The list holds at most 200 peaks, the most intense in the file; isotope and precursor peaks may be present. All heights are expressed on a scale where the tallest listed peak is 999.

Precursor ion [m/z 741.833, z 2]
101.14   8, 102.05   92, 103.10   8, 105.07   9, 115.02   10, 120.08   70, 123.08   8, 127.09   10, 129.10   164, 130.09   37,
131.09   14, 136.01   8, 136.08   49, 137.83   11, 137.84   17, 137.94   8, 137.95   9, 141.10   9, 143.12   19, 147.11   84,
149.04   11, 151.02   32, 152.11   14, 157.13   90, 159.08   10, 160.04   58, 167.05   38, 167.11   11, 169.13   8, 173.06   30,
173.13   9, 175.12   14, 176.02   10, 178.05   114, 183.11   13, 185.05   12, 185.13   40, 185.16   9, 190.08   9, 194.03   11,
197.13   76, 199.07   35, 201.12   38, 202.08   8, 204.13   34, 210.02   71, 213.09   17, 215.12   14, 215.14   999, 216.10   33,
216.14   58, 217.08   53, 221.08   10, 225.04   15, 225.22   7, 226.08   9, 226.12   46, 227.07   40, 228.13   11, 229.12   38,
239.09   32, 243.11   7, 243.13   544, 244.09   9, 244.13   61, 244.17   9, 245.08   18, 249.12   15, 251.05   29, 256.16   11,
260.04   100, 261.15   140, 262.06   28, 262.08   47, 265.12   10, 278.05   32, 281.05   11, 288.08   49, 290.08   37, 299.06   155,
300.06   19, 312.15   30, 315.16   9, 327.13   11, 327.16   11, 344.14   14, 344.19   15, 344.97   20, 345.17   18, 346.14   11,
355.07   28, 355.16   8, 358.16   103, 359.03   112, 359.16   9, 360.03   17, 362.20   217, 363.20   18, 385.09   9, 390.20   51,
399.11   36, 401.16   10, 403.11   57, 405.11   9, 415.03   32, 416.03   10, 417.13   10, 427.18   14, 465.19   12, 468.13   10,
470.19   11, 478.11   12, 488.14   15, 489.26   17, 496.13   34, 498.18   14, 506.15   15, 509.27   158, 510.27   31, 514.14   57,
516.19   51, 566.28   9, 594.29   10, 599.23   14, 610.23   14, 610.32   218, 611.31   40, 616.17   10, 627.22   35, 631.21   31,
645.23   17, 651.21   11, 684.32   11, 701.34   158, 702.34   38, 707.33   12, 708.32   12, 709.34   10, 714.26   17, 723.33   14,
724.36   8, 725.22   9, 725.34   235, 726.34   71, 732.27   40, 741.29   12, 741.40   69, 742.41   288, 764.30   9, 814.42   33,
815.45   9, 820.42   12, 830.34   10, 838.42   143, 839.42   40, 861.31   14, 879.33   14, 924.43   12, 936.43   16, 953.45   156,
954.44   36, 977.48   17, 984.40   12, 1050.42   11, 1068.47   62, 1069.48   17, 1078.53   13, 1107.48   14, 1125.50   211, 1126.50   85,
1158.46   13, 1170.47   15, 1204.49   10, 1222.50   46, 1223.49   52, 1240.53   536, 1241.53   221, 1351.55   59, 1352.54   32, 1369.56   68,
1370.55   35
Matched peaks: y1 +K at 147.11; y2 +N at 261.15; y3 +T at 362.20; y4 +F at 509.27; y5 +T at 610.32; y6 +D at 725.34; y7 +L at 838.42; y8 +D at 953.45; y9 +D at 1068.47; y10 +G at 1125.50; y11 +D at 1240.53; y12 +E at 1369.56; b2 +LE at 243.13; b3 +D at 358.16; b6 +GDD at 645.23; b11 at 1222.50; y1-H2O at 129.10; y1-NH3 at 130.09; y3-H2O at 344.19; y3-NH3 at 345.17; y6-H2O at 707.33; y6-NH3 at 708.32; y7-H2O at 820.42; y8-NH3 at 936.43; y10-H2O at 1107.48; y11-NH3 at 1223.49; y12-H2O at 1351.55; b6-H2O at 627.22; b11-H2O at 1204.49; a2 at 215.14; int. DG at 173.06; int. DT-H2O at 199.07; int. DL-CO at 201.12; int. TN at 216.10; int. DT at 217.08; int. ED-H2O at 227.07; int. DL at 229.12; int. ED at 245.08; int. TF at 249.12; int. DGD at 288.08; int. DDL at 344.14; int. DGDD at 403.11; int. EDGD at 417.13; int. DTFT at 465.19; immonium E at 102.05; immonium F at 120.08; a2 13C at 216.14; b3 13C at 359.16; y3 13C at 363.20; y4 13C at 510.27; y6 13C at 726.34; y9 13C at 1069.48; y10 13C at 1126.50; y11 13C at 1241.53; y12-H2O 13C at 1352.54
Peptide call: LEDGDDLDTFTNK
Probability: 0.99
Molecular formula: C62H95N15O27 | Calculated mass: 1481.6522 Da | Cleavages seen: 12 of 12 | Protein match: Probable glutamate--tRNA ligase, cytoplasmic (gluS, Q54KB8)

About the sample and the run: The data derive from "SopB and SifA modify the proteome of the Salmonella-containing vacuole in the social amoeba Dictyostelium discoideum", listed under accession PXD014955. Organisms in this study: Dictyostelium discoideum and Salmonella enterica subsp. enterica serovar Typhimurium str. 14028S. Recorded for this sample: fraction: gel slice 4. Enzymatic digestion was performed using trypsin. Tandem mass spectra were obtained on Q Exactive by means of HCD fragmentation.